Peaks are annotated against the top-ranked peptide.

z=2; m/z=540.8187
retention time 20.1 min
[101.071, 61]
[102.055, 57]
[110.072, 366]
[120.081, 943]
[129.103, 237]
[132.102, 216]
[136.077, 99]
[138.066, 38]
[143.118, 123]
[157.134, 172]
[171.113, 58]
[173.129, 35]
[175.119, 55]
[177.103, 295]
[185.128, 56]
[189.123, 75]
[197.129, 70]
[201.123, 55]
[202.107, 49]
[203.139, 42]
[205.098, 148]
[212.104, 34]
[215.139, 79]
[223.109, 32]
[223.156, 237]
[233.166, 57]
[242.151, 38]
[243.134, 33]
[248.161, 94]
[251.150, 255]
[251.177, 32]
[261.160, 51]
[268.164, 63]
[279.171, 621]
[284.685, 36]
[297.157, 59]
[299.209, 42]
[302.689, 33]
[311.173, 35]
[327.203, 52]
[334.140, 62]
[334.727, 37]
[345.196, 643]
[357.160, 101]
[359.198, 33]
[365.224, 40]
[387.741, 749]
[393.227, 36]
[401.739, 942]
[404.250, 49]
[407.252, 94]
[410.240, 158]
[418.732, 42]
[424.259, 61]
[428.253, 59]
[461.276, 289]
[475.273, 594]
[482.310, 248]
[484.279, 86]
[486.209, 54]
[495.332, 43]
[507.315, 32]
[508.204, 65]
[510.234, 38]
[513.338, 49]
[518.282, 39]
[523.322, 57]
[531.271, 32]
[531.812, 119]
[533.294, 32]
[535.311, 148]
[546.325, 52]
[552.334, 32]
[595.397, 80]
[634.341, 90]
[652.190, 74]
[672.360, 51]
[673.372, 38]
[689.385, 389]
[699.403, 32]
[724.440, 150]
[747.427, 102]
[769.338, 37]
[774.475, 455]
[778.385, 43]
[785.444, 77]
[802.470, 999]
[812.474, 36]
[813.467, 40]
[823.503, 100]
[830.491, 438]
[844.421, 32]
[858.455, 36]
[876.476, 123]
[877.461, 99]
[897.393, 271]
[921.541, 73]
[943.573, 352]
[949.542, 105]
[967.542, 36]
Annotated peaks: 101.071 immonium Q; 110.072 immonium H; 120.081 immonium F; 132.102 y1; 143.118 int. GI-28; 171.113 int. GI; 223.156 a2; 251.150 b2; 261.160 y2-18; 268.164 int. PGI; 279.171 y2; 345.196 b6^2; 393.227 b7-17^2; 401.739 b7^2; 407.252 b3; 475.273 b8^2; 507.315 a4; 518.282 b4-17; 531.812 prec-18^2; 535.311 b4; 546.325 y5; 672.360 b6-17; 689.385 b6; 774.475 a7; 785.444 b7-17; 802.470 b7; 813.467 y7-17; 830.491 y7; 921.541 a8; 943.573 y8; 949.542 b8
Suggested sequence: HLRQPGIFL
Assignment confidence: 0.99
Modified residues: none
Chemical formula: C51H81N15O11
Calculated mass: 1079.6240 Da
Error: -1.1 ppm
Backbone bonds with an ion: 7 of 8
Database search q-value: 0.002
Protein's organism: Homo sapiens
Cleavage: one end was not made by the enzyme
Order not fixed by the main ion series: P5-G6

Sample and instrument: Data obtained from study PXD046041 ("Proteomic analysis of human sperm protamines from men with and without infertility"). The sample under study is from Homo sapiens. Recorded for this sample: material: sperm; extract: acid-extracted protamines, gel bands of protamine 1 and 2. Enzymatic digestion was performed using trypsin. Acquisition instrument: Orbitrap Fusion Lumos.